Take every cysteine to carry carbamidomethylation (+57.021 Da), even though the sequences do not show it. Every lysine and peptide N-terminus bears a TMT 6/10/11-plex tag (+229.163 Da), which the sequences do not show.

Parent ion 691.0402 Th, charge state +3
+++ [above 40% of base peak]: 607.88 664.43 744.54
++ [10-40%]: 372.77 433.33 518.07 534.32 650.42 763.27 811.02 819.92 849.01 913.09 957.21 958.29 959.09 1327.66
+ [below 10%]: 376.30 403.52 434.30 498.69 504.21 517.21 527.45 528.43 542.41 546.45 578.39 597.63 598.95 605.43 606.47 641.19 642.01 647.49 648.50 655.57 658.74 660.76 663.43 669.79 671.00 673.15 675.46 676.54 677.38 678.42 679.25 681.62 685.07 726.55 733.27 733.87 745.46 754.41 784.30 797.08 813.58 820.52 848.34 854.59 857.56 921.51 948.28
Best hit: GHGEWAEAM(ox)LPTLGK
Estimated confidence: 99%
Other contenders: -
Calculated mass: 2070.0974 Da
Bonds covered: 8 of 14
Protein match: E3 ubiquitin-protein ligase MIB1 (MIB1, Q86YT6)
Protein's organism: Homo sapiens
Observed mass: 2070.099 Da
Order not shown by the fragments: G1-E7
Explained peaks: {"372.77": "y5++", "376.30": "y1+", "433.33": "y2+", "498.69": "b7++", "528.43": "y3-H2O+", "534.32": "b8++", "546.45": "y3+", "607.88": "b9++", "647.49": "y4+", "664.43": "b10++", "726.55": "y5-H2O+", "744.54": "y5+", "745.46": "y5+ 13C", "754.41": "b12-H2O++", "763.27": "b12++", "811.02": "b13-H2O++", "819.92": "b13++", "848.34": "b14++", "857.56": "y6+", "1327.66": "b10+"}

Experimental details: Material from Homo sapiens was analysed. Protease: trypsin. Recorded with CID fragmentation (instrument: Orbitrap Fusion Lumos). Low-resolution MS/MS; allow 0.5 m/z on fragment masses.